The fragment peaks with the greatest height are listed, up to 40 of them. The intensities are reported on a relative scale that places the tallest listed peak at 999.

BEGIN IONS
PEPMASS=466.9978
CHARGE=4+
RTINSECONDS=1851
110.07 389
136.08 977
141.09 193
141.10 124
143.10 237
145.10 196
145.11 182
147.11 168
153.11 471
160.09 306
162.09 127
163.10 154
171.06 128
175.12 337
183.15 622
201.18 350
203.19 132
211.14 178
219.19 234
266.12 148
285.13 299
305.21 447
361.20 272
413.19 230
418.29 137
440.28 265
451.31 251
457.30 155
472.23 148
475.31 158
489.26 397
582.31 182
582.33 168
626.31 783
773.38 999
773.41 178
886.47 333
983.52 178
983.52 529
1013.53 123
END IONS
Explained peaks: [(110.07, "imm H"), (136.08, "imm Y"), (175.12, "y1"), (183.15, "internal PI-CO"), (211.14, "internal PI"), (266.12, "internal HQ"), (285.13, "internal FH"), (305.21, "intact tag"), (361.20, "y2"), (413.19, "internal FHQ"), (440.28, "a1"), (472.23, "y3-NH3"), (489.26, "y3"), (626.31, "y4"), (773.38, "y5"), (886.47, "y6"), (983.52, "y7")]
Candidate: (itraq8)-YNQATPIFHQWR (high, 99%)
Calculated monoisotopic mass: 1863.9687 Da | Precursor mass error: -3.5 ppm | Matched intensity: 62% | Backbone bonds with an ion: 7 of 11 | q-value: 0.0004 | Protein: Vasodilator-stimulated phosphoprotein (Vasp, P70460) | Organism: Mus musculus | Measured neutral mass: 1863.962 Da | Order not shown by the fragments: Y1-T5

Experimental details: organism=Mus musculus. Experimental condition: material: cultured fibroblast cells; time: 24 h treatment; medium: DMEM with 10% fetal bovine serum; mixed in run: normal NIH-3T3 and Ras-transformed NIH-3T3 cells treated with vehicle (DMSO), geldanamycin, PU-H71 or pochoxime A. Digestion: trypsin. The experiment used TripleTOF 5600 as its mass spectrometer.